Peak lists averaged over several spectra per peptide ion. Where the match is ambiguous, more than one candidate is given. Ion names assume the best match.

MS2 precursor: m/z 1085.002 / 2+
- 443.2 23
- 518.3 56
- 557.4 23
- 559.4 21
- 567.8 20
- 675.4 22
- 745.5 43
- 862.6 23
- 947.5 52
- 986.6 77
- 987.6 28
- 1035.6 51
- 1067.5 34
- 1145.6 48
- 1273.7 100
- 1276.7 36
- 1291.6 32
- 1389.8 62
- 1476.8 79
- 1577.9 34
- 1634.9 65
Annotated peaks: 518.3 -> y4; 947.5 -> y8; 1389.8 -> y12; 1476.8 -> y13; 1577.9 -> y14; 1634.9 -> y15; 1145.6 -> y10-NH3; 1273.7 -> y11-NH3; 675.4 -> b7-H2O
Proposed peptide: MTSNTGTSVQQSNIDSIEEK
Posterior probability: 0.90
Runners-up: none found
PTMs: none; Chemical formula: C86H145N25O38S; Monoisotopic mass: 2167.9903 Da; Matched intensity: 56%; Cleavages seen: 6 of 19

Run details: The sample is from Zea mays. The spectra were recorded with HCD fragmentation. Fragment tolerance: 0.5 m/z.